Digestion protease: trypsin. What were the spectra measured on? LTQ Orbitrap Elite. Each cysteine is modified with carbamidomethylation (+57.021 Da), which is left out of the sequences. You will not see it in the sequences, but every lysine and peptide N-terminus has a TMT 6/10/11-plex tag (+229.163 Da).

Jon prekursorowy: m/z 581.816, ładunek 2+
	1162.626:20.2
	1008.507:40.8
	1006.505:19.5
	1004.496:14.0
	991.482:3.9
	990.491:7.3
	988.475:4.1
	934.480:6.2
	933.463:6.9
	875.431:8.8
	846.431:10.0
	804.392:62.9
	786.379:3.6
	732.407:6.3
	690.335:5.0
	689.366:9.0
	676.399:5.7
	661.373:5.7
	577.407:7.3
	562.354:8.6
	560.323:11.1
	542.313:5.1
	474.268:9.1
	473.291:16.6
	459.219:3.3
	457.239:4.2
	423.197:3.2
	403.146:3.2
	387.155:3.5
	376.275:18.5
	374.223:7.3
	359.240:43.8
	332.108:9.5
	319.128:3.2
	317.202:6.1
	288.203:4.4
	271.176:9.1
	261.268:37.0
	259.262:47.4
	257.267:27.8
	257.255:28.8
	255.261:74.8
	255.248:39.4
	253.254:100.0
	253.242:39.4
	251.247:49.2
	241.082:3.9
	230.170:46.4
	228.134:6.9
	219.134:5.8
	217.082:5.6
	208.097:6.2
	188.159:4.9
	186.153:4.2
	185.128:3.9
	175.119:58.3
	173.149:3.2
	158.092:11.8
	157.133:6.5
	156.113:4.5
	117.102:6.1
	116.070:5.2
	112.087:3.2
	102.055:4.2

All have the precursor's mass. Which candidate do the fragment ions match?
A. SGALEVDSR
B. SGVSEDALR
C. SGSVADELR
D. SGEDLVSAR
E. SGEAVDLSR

B (SGVSEDALR). Match counts for b and y ions: 4 for A, 13 for B, 7 for C, 4 for D and 4 for E.

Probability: 0.99
Explained peaks:
- 804.39: b6+
- 175.12: y1+
- 230.17: whole tag
- 359.24: y3+
- 1162.63: prec+
- 473.29: b3+
- 158.09: y1-NH3+
- 560.32: b4+
- 846.43: y8+
- 332.11: int. SED
- 271.18: y2-NH3+
- 474.27: y4+
- 689.37: b5+
- 875.43: b7+
- 374.22: b2+
- 317.20: b1+
- 661.37: a5+
- 542.31: b4-H2O+
- 690.34: y6+
- 288.20: y2+
- 457.24: y4-NH3+
- 102.06: imm E
- 786.38: b6-H2O+
- 403.15: int. SEDA
- 112.09: imm R-NH3